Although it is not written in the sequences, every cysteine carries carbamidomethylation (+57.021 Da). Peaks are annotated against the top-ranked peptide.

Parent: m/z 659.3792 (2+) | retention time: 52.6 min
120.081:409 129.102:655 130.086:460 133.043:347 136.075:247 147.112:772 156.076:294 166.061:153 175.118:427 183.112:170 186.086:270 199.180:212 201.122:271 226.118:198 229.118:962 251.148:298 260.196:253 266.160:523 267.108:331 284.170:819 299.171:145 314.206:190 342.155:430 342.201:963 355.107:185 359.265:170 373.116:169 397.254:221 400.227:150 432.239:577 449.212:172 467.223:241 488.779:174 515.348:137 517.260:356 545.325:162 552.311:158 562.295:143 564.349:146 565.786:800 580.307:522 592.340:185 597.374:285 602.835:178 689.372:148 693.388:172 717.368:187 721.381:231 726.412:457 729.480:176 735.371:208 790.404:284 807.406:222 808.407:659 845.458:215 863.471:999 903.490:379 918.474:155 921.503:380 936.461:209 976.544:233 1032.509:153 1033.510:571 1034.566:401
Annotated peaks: 147.112 y1, 284.170 y2, 397.254 y3, 597.374 y5, 726.412 y6, 863.471 y7, 432.239 y7++, 976.544 y8, 488.779 y8++, 545.325 y9++, 602.835 y10++, 229.118 b2, 342.201 b3, 592.340 b5, 721.381 b6, 808.407 b7, 921.503 b8, 129.102 y1-H2O, 130.086 y1-NH3, 266.160 y2-H2O, 845.458 y7-H2O, 790.404 b7-H2O, 903.490 b8-H2O, 201.122 a2, 314.206 a3, 564.349 a5, 693.388 a6, 251.148 internal-IH, 267.108 internal-HE, 467.223 internal-IHES
Hits:
* LDLIHESILHK	confident, 99%
PTMs: none
Chemical formula: C60H100N16O17
Monoisotopic mass: 1316.7452 Da
Share of listed intensity explained: 58%
Bonds covered: 10 of 10
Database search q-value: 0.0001
Observed mass: 1316.744 Da
Order taken from the database: none

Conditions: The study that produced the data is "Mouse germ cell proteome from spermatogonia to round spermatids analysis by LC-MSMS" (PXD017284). Source organism: Mus musculus. Experimental condition: material: male germ cells; fraction: fraction 3. Digestion protease: trypsin. Acquisition details: instrument Q Exactive HF, fragmentation HCD.